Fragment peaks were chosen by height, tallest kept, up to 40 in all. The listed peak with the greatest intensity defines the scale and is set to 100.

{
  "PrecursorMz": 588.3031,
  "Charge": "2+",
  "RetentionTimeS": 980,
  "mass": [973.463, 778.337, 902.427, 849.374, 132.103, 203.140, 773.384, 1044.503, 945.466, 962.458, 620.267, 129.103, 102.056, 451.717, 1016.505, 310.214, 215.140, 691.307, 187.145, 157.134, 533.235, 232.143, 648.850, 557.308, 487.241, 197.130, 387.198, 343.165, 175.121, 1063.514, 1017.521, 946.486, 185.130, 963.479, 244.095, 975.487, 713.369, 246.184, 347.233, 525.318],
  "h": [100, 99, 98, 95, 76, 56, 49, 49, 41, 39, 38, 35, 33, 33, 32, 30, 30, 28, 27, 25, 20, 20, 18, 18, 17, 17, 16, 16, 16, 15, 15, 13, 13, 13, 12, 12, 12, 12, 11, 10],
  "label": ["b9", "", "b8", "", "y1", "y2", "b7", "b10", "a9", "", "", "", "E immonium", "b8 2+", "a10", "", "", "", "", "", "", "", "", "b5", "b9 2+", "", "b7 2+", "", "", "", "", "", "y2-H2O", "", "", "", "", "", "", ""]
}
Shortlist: {"IRTGETDEAAI": "98%"}
Mods: none
Elemental formula: C48H82N14O20
Calculated mass: 1174.5830 Da
Precursor error: +7.4 ppm
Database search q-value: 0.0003
From protein: Transcriptional regulator (C3Y92_14745, A0A4P6HMG2)
Location: 102-112

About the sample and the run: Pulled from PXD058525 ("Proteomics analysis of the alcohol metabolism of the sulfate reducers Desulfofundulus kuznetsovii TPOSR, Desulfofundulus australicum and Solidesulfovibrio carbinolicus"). The protease used was trypsin. The measurements used Orbitrap Exploris 480 as the mass spectrometer and HCD for fragmentation.